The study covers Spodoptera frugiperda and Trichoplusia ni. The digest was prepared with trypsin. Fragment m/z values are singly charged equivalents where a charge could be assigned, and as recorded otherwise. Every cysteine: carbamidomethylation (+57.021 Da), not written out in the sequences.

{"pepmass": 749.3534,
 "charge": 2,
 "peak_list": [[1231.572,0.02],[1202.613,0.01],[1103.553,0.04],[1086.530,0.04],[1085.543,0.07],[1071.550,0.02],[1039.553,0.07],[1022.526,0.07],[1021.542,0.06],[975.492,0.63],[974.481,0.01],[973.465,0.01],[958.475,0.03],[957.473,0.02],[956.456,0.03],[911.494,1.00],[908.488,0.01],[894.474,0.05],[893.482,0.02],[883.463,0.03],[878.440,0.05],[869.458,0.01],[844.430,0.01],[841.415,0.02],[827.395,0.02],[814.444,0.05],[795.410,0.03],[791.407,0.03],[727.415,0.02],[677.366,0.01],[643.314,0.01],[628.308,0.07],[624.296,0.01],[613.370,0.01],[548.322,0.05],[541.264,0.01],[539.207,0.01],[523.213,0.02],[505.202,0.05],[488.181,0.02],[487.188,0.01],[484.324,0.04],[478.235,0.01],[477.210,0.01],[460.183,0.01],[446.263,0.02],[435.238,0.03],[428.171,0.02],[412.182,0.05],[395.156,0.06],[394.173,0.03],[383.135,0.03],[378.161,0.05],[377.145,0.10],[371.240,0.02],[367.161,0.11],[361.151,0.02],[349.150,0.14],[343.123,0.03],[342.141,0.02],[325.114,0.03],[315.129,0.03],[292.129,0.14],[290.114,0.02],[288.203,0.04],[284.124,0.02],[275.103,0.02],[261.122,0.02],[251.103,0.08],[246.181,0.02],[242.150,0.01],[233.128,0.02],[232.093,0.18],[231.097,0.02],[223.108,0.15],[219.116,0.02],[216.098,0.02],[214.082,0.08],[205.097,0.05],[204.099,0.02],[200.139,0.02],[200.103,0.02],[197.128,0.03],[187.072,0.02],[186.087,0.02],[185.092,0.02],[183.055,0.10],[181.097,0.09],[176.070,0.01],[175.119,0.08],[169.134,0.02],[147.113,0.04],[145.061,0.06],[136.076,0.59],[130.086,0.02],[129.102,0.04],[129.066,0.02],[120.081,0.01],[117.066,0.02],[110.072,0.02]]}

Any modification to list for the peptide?
Yes, the peptide has oxidation on M11.

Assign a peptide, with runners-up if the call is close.
1. SGSYQPSNELM[+15.9949]LR [99%]

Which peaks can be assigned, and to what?
175.119  y1
288.203  y2
435.238  y3
548.322  y4
677.366  y5
791.407  y6
878.440  y7
975.492  y8
1103.553  y9
145.061  b2
232.093  b3
395.156  b4
523.213  b5
371.240  y3-64
484.324  y4-64
613.370  y5-64
814.444  y7-64
911.494  y8-64
957.473  y8-18
1039.553  y9-64
1085.543  y9-18
1086.530  y9-17
1202.613  y10-64
214.082  b3-18
377.145  b4-18
505.202  b5-18
117.066  a2
204.099  a3
367.161  a4
541.264  internal PSNEL
136.076  imm(Y)

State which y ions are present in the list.
y1, y2, y3, y4, y5, y6, y7, y8 and y9.

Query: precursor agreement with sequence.
Against the calculated m/z of 749.3537, the error is -0.5 ppm.